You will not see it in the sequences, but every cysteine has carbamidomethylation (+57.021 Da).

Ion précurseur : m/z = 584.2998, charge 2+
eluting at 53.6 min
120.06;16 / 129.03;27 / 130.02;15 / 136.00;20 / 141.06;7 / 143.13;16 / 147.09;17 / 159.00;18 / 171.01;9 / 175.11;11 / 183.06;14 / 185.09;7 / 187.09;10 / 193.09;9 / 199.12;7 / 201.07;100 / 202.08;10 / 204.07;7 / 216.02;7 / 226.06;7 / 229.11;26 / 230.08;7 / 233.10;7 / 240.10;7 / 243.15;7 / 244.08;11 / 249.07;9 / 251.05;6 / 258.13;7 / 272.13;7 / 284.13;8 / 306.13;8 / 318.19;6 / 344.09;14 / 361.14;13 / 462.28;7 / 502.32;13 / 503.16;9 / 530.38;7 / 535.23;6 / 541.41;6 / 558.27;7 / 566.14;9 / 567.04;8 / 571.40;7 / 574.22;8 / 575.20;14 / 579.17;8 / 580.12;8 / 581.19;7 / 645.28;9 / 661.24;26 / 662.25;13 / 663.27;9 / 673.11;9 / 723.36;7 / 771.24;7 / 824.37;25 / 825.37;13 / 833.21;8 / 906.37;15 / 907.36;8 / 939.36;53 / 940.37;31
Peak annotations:
129.03	y1-H2O
136.00	immonium Y
147.09	y1
201.07	a2
229.11	b2
243.15	y2-NH3
344.09	b3
361.14	y3
566.14	a5
574.22	y5
575.20	precursor-H2O++
661.24	y6
662.25	y6 isotope
824.37	y7
825.37	y7 isotope
939.36	y8
940.37	y8 isotope
Rank 1: DLDYSNVTIK
Match confidence: 99%
Calculated monoisotopic mass: 1166.5819 Da
Error: +2.7 ppm
Explained intensity: 50%
Bond coverage: 6 of 9
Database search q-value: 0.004
Species: Exaiptasia diaphana
Order not fixed by the main ion series: D1-L2, N6-V7, T8-I9

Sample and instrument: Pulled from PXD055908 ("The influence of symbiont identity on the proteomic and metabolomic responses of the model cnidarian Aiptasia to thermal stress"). The sample under study is from Exaiptasia diaphana. For digestion, trypsin was used. The mass spectrometer used was Orbitrap Fusion Lumos, with HCD as the fragmentation method. Low-resolution MS/MS; allow 0.5 m/z on fragment masses.